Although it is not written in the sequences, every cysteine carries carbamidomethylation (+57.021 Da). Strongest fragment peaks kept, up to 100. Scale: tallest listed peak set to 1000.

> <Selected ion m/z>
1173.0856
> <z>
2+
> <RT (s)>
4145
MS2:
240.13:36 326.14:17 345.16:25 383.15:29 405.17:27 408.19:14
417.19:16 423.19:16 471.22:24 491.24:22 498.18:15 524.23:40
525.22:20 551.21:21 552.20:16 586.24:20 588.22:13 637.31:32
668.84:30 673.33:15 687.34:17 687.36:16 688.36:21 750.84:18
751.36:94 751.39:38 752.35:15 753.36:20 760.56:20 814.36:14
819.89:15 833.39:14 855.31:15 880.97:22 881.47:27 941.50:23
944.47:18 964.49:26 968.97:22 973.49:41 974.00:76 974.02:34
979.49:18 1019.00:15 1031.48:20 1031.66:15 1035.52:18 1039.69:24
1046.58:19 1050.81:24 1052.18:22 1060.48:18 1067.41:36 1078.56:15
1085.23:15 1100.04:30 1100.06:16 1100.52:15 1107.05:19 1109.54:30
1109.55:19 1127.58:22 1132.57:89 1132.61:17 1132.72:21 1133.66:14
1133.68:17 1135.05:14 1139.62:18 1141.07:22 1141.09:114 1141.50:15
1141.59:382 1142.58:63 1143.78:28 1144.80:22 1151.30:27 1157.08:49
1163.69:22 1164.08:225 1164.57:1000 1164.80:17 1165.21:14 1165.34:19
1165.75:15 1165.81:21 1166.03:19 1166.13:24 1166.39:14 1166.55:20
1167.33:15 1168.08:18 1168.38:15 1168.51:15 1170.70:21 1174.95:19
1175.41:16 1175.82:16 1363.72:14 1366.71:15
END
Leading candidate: QGVDADINGLRQVLDNLTM[+15.9949]EK
Chance of being right: 0.99
PTMs: oxidation on M19; Formula: C97H165N29O36S; Mass error: -5.4 ppm; From protein: Keratin, type I cytoskeletal 9 (KRT9, P35527); Residues: 251-271; Neutral mass: 2344.157 Da
Fragment matches: y3 (423.19) | y4 (524.23) | y5 (637.31) | y6 (751.36) | y8 (979.49) | y9 (1078.56) | y17^2+ (973.49) | b5 (471.22) | b6 (586.24) | b13 (1366.71) | b19^2+ (1035.52) | b20^2+ (1100.04) | y3-H2O (405.17) | y11-NH3^2+ (673.33) | y17-CH4SO^2+ (941.50) | y17-H2O^2+ (964.49) | y20-H2O^2+ (1100.06) | b4-NH3 (383.15) | p-CH4SO^2+ (1141.09) | p-H2O^2+ (1164.08) | p-NH3^2+ (1164.57)

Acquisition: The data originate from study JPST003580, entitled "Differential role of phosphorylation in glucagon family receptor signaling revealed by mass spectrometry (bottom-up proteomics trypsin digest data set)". Organism of origin: Homo sapiens. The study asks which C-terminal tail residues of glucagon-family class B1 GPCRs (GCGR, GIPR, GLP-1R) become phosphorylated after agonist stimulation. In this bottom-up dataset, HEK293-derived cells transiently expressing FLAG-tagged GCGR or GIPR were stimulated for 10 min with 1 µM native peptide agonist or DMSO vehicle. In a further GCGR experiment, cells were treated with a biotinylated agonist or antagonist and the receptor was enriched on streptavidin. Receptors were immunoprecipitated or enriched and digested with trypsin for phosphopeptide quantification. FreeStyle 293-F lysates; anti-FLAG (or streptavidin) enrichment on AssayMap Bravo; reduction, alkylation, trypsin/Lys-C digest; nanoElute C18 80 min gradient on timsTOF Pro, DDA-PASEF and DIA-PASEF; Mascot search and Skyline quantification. Experimental condition: strain: FreeStyle 293-F; material: cells; treatment: vehicle (DMSO); time: 10 min. For digestion, trypsin was used.